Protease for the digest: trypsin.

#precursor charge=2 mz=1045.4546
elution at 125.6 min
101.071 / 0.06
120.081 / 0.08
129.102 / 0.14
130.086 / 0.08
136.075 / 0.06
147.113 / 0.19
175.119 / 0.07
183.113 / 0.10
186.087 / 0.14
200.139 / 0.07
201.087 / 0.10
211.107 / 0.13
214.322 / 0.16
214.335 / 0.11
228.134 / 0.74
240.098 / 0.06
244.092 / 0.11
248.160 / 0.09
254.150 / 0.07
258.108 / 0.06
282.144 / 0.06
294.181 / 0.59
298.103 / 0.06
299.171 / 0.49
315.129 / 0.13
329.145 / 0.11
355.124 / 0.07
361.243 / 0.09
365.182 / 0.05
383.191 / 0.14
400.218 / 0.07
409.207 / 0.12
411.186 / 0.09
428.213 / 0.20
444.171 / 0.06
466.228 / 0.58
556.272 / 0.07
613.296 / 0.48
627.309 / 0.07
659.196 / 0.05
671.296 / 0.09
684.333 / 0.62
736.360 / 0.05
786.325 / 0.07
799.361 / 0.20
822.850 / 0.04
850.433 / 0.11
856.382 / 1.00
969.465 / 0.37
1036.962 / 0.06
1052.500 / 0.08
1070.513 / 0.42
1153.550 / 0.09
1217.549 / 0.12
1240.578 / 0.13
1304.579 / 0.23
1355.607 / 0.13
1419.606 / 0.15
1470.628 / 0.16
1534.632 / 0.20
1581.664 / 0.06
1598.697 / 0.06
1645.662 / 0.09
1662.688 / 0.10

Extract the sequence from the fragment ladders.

The precursor ion (m/z 1045.4546, charge 2+) has a neutral mass of 2088.895 Da.

From the C-terminus, the y series, with water plus one proton (19.018) as its origin:
y1 147.113: +128.095 = K
y2 294.181: +147.068 = F
y3 409.207: +115.026 = D
y4 466.228: +57.021 = G
y5 613.296: +147.068 = F
y6 684.333: +71.037 = A
y7 799.361: +115.028 = D
y8 856.382: +57.021 = G
y9 969.465: +113.083 = L/I
y10 1070.513: +101.048 = T
y11 1217.549: +147.036 = M(+15.99)
y12 1304.579: +87.030 = S
y13 1419.606: +115.027 = D
y14 1534.632: +115.026 = D
y15 1662.688: +128.056 = Q
Going from the last y ion to the whole peptide (MH+): 427.21 = a stretch of undetermined residues

b series, N-terminal end first, starting from the mass of a proton (1.007):
b2 228.134: +227.127 = a gap that fits A + R, or L/I + N, or Q + V (order open)
b3 299.171: +71.037 = A
b4 428.213: +129.042 = E
b5 556.272: +128.059 = Q
b6 671.296: +115.024 = D
b7 786.325: +115.029 = D

So far the sequence reads <227.127>AEQDDSM[Oxidation]TLGDAFGDFK, with masses in place of the unread parts. Each L may be isoleucine.

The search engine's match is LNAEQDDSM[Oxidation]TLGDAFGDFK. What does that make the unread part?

Gap 227.127 -> LN (227.127)
Its calculated mass is 2088.895 Da, and the precursor gives 2088.895.

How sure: 99%
Assignments: y8+ (856.382), b2+ (228.134), y6+ (684.333), y2+ (294.181), y4+ (466.228), b3+ (299.171), y5+ (613.296), y10+ (1070.513), y9+ (969.465), y12+ (1304.579), y14+ (1534.632), y7+ (799.361), b4+ (428.213), y1+ (147.113), y14-CH4SO+ (1470.628), y13+ (1419.606), y1-H2O+ (129.102), internal-NA (186.087), y13-CH4SO+ (1355.607), b2-NH3+ (211.107), internal-NAE (315.129), y12-CH4SO+ (1240.578), y3+ (409.207), y11+ (1217.549), internal-AEQ (329.145), internal-QD (244.092), internal-AE (201.087), y15+ (1662.688), b4-NH3+ (411.186), y11-CH4SO+ (1153.550), y15-NH3+ (1645.662), b6+ (671.296), y1-NH3+ (130.086), y10-H2O+ (1052.500), immonium F (120.081), b5+ (556.272), a4+ (400.218), a2+ (200.139), b7+ (786.325), y15-CH4SO+ (1598.697), immonium Q (101.071), b3-NH3+ (282.144), internal-EQ-H2O (240.098), internal-EQ (258.108), internal-AEQD (444.171), y15-H2O++ (822.850)